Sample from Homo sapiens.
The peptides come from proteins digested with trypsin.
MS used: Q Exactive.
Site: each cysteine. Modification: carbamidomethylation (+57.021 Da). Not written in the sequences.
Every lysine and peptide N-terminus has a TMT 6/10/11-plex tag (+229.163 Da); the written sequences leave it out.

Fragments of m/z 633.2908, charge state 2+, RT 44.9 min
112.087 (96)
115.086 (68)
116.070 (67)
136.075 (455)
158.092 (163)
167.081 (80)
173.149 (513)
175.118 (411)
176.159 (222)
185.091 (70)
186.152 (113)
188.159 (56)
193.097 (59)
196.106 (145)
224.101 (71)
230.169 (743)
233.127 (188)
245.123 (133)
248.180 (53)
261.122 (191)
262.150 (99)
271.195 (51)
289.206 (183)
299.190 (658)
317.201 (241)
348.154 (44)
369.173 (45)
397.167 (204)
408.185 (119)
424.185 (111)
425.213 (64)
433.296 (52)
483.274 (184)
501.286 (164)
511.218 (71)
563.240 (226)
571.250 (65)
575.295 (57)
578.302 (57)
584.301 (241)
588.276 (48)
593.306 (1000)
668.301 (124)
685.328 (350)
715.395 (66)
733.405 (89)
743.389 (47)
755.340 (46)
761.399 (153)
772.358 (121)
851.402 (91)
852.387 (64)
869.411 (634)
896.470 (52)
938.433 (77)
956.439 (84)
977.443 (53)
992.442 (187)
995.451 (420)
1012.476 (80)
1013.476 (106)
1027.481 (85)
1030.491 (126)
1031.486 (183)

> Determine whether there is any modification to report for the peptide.
Modified: yes (phosphorylation on S1).

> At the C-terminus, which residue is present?
R (arginine).

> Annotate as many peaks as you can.
ion	m/z
immonium R-17	112.09
immonium Y	136.08
y1-17	158.09
y1	175.12
cleaved tag	230.17
y2-17	245.12
y2	262.15
internal SPY	348.15
a1	369.17
b1	397.17
y3-17	408.19
internal PYY	424.19
y3	425.21
b3-98	483.27
internal SPYY	511.22
b3-18	563.24
y4-17	571.25
p-98(2+)	584.30
y4	588.28
y5-17	668.30
y5	685.33
b5-98	743.39
y6-17	755.34
y6	772.36
y7-18	851.40
y7-17	852.39
y7	869.41

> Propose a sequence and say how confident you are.
S(+79.97)PSPYYSR
Reliability: 99%

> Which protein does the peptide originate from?
Transformer-2 protein homolog alpha (TRA2A, Q13595), residues 260 to 267; it is shared, with other genes numbering 1.

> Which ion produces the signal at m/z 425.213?
You are looking at y3 at m/z 425.213, which corresponds to the last 3 residues (YSR), charge 1+.

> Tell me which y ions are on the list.
y1, y2, y3, y4, y5, y6 and y7.

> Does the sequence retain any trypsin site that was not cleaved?
Zero missed sites.